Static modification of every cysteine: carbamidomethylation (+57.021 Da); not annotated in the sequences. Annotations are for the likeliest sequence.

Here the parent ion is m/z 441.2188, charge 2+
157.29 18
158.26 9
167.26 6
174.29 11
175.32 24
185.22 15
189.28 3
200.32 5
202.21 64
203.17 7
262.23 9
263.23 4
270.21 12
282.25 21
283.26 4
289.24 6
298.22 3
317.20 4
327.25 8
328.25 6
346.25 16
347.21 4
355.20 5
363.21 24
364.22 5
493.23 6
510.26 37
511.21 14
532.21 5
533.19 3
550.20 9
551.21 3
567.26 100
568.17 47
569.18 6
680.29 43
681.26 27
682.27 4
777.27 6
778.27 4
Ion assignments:
  175.32 y(1) +R
  363.21 y(3) +GM
  510.26 y(4) +F
  567.26 y(5) +G
  680.29 y(6) +L
  202.21 b(2) +SN
  157.29 y(1)-18
  289.24 y(2)-17
  346.25 y(3)-17
  493.23 y(4)-17
  550.20 y(5)-17
  185.22 b(2)-17
  298.22 b(3)-17
  355.20 b(4)-17
  174.29 a(2)
  364.22 y(3) isotope
  511.21 y(4) isotope
  551.21 y(5)-17 isotope
  568.17 y(5) isotope
Top hit: SNLGFGMR
Conf.: very high
Next best: nothing close
Calculated monoisotopic mass: 880.4225 Da; Intensity explained: 74%; Protein match: Glutathione-dependent peroxiredoxin (Tery_0162, Q11A18); Position in protein: 122-129; Observed mass: 880.423 Da

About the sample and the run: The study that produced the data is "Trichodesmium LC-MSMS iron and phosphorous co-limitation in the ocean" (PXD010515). Material from Trichodesmium erythraeum IMS101 was analysed. Recorded for this sample: strain: IMS101. The protease used was trypsin. Mass spectrometer used: Orbitrap Fusion. Expect fragment mass errors of up to 0.5 m/z.